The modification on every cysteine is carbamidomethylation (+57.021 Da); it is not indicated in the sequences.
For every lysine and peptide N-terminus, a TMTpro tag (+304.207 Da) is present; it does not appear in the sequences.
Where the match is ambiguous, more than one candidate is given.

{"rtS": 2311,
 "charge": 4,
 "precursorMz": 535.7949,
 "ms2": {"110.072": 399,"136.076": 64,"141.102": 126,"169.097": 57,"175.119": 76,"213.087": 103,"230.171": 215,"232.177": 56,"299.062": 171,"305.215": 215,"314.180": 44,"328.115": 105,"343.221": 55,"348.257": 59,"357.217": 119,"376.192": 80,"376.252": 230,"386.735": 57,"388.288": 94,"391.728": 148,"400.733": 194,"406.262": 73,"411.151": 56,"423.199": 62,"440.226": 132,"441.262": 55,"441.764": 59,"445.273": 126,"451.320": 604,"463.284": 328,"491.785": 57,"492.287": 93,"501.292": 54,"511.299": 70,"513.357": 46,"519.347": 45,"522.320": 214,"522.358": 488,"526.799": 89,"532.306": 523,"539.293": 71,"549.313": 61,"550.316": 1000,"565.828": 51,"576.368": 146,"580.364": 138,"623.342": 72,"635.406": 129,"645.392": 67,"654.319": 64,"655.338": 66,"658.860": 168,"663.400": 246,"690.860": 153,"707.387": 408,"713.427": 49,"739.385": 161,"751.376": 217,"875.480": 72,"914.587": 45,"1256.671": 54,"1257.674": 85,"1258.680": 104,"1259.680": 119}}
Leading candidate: ASSIPADRVPDM(+15.99)EK
Confidence in the match: 99%
Modifications: oxidation on M12 | Elemental formula: C79[13C]14H156N20[15N]4O30S | Calculated mass: 2139.1491 Da | Error: +0.7 ppm | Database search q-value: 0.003 | Measured neutral mass: 2139.150 Da | Specificity: one end was not made by the enzyme | Order not shown by the fragments: D7-D11
Annotated peaks: 550.316 = b3; 451.320 = y1; 532.306 = b3-H2O; 707.387 = b11++; 463.284 = b2; 663.400 = b4; 376.252 = b1; 305.215 = whole tag; 522.320 = a3; 658.860 = y9-CH4SO++; 739.385 = y10++; 690.860 = y9++; 580.364 = y2; 440.226 = PADR internal; 635.406 = a4; 141.102 = PA-CO internal; 445.273 = b2-H2O; 213.087 = PD internal; 875.480 = y5-CH4SO; 623.342 = y8-CH4SO++; 539.293 = PADRV internal; 645.392 = b4-H2O; 655.338 = y8++; 348.257 = a1; 169.097 = PA internal

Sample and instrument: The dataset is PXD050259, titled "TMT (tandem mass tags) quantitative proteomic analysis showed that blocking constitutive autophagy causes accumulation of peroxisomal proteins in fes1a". The sample was obtained from Arabidopsis thaliana. Experimental condition: material: seedlings; medium: MS solid medium. Digestion protease: trypsin. Spectra were acquired by HCD fragmentation; the instrument was Q Exactive HF.